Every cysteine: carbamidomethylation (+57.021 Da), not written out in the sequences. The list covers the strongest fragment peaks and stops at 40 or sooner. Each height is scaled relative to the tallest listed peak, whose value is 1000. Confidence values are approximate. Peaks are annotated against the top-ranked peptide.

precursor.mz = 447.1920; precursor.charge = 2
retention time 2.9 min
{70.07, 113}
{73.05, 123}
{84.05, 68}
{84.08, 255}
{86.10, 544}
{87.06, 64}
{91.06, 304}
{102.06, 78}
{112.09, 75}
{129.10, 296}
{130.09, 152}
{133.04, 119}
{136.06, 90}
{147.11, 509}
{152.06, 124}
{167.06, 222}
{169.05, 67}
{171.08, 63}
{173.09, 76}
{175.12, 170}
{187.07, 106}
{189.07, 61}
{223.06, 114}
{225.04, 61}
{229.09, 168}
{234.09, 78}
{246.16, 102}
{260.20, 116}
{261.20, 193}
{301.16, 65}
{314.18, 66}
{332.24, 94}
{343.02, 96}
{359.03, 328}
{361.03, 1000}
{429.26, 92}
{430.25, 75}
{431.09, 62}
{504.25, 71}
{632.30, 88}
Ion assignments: 175.12: y1 | 246.16: y2 | 504.25: y4 | 632.30: y5 | 133.04: a1 | 234.09: a2 | 84.05: imm E-H2O | 102.06: imm E | 112.09: imm R-NH3
Proposed sequence: CTQEEAR [0.90]
Formula: C33H56N12O15S
Calculated mass: 892.3709 Da
Cleavages seen: 4 of 6
Protein: Inorganic pyrophosphatase 2, mitochondrial (PPA2, Q9H2U2)
Location: 302-308
Organism: Homo sapiens
Precursor neutral mass: 892.369 Da

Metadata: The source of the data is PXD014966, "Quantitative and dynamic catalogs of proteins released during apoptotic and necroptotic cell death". In terms of species, the sample is from Homo sapiens. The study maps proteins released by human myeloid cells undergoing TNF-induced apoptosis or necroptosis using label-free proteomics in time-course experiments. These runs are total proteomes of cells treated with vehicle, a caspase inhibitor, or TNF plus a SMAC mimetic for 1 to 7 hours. Recorded for this sample: time: 1 h; method: label-free. The protease here was trypsin. Fragmented using HCD.